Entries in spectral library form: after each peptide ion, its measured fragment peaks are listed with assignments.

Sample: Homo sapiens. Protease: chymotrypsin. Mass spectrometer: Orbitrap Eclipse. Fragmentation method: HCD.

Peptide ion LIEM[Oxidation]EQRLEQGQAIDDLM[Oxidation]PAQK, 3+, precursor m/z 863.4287
129.1022	8	y(1)-H2O
181.5686	20	?
186.0877	7	int(QG)
199.1801	73	a(2)
227.1751	24	b(2)
275.1717	8	y(2)
297.1550	13	int(PAQ)
356.2182	7	b(3)
426.2370	7	y(4)-NH3
443.1922	7	?
443.2617	100	y(4)
458.7282	9	b(7)^2
466.7172	7	?
491.1830	7	int(DDLM[Oxidation])
526.2993	7	y(5)-CH4SO
590.2957	15	y(5)
643.8230	9	b(10)^2
658.8000	9	?
672.3290	11	b(11)^2
680.8463	17	?
703.3807	18	y(6)
728.3434	7	?
736.3640	8	b(12)^2
736.8669	8	b(12)^2 iso1
754.4072	10	y(7)-CH4SO
771.8818	6	b(13)^2
772.3846	15	?
818.4033	16	y(7)
845.3854	8	?
869.4360	28	y(8)-CH4SO
914.4149	8	?
915.4229	8	y(8)-H2O
916.4467	13	b(7)
932.4153	10	?
933.4346	64	y(8)
982.5186	21	y(9)-CH4SO
1001.5445	6	a(8)
1029.5283	17	b(8)
1043.5087	11	y(18)^2
1046.5166	42	y(9)
1053.5492	22	y(10)-CH4SO
1060.4694	8	?
1085.0463	6	?
1094.5869	9	b(9)-CH4SO
1117.5459	47	y(10)
1141.0469	12	?
1149.5520	18	y(20)-CH4SO^2
1150.0540	29	y(20)-CH4SO^2 iso1
1158.5796	35	b(9)
1164.5551	7	?
1173.0295	6	y(20)-NH3^2
1173.5364	11	y(20)-NH3^2 iso1
1181.5536	16	y(20)^2
1228.5540	6	?
1238.6370	7	y(12)-CH4SO
1245.5734	9	?
1285.6179	7	y(12)-NH3
1286.6316	13	b(10)
1287.6429	15	b(10) iso1
1302.6113	8	?
1303.6165	12	?
1343.6593	13	b(11)
1471.7195	8	b(12)
1542.7535	9	b(13)
Posterior probability: 0.99